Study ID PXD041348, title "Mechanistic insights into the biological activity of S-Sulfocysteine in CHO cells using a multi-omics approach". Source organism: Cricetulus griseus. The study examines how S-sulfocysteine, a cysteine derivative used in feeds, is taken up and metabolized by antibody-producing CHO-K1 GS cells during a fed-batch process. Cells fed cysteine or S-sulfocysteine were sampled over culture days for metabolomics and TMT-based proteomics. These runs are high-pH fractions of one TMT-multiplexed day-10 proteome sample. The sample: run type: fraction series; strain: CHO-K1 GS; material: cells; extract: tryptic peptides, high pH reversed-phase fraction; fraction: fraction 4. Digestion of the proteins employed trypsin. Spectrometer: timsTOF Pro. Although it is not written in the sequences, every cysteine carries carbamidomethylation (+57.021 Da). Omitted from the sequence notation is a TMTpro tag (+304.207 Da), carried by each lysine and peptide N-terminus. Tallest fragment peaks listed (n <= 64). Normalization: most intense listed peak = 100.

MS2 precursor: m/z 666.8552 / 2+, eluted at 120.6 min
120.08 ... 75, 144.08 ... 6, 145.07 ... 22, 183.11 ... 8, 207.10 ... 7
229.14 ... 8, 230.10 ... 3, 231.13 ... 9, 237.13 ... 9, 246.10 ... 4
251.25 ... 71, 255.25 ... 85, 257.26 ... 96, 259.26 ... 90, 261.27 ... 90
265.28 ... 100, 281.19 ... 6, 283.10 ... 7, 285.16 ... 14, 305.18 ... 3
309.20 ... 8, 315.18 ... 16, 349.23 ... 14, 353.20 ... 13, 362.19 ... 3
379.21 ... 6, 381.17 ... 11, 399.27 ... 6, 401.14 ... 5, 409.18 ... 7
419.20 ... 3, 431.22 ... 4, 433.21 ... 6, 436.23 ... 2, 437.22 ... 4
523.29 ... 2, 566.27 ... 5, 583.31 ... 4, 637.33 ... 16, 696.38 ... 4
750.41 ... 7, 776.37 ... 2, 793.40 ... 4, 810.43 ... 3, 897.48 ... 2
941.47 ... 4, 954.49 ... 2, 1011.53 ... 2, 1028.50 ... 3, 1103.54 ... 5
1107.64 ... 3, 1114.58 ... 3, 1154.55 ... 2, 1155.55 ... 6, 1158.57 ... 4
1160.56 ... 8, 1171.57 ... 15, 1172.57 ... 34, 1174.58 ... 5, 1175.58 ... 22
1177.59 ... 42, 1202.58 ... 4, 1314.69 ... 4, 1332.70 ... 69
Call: SMNIFGGFR, probability 90%
Modified residues: only the fixed ones
Calculated monoisotopic mass: 1331.6981 Da
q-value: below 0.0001
Order taken from the database: F8-R9
Annotated peaks: y3 (379.21), y4 (436.23), y5 (583.31), y6 (696.38), y7 (810.43), y8 (941.47), b2 (523.29), b3 (637.33), b4 (750.41), b5 (897.48), b6 (954.49), b7 (1011.53), y3-NH3 (362.19), y4-NH3 (419.20), y5-NH3 (566.27), y7-NH3 (793.40), p (1332.70), F immonium (120.08)